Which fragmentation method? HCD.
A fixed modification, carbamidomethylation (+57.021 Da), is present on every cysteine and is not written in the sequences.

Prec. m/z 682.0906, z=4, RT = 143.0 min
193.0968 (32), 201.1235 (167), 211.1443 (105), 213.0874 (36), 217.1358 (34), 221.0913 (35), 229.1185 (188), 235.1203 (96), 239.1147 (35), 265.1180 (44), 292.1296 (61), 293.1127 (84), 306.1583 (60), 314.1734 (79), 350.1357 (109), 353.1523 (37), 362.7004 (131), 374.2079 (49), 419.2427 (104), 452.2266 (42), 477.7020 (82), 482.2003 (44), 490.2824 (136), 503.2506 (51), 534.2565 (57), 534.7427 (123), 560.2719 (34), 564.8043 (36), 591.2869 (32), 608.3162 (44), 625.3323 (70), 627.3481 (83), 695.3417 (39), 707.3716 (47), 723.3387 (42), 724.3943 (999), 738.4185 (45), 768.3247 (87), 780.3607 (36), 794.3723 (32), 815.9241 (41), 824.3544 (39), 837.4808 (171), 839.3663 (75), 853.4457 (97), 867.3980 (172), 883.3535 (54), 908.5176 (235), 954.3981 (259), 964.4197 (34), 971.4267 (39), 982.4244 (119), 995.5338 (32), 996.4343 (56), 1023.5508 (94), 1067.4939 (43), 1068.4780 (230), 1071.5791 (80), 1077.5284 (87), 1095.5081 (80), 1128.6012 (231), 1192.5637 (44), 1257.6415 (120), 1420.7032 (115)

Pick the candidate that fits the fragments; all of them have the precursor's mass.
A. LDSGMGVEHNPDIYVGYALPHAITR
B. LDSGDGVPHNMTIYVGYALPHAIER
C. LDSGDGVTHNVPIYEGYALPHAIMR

Option C: LDSGDGVTHNVPIYEGYALPHAIMR.

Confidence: secure, 99%
Fragment assignments: 724.3943: y6, 908.5176: y8, 1128.6012: y10, 229.1185: b2, 837.4808: y7, 201.1235: a2, 490.2824: y4, 362.7004: y6++, 1257.6415: y11, 1420.7032: y12, 350.1357: YEG internal, 211.1443: PI internal, 419.2427: y3, 235.1203: PH internal, 293.1127: YE internal, 627.3481: y5, 1071.5791: y9, 1095.5081: b11, 314.1734: y5++, 292.1296: GYA internal, 306.1583: y2, 996.4343: b10, 503.2506: PIYE internal, 374.2079: PIY internal, 707.3716: y6-NH3, 265.1180: YE-CO internal, 1192.5637: b12, 723.3387: PIYEGY internal, 452.2266: VTHN internal, 815.9241: y14++, 564.8043: y10++, 221.0913: GY internal, 239.1147: TH internal, 560.2719: PIYEG internal, 193.0968: GY-CO internal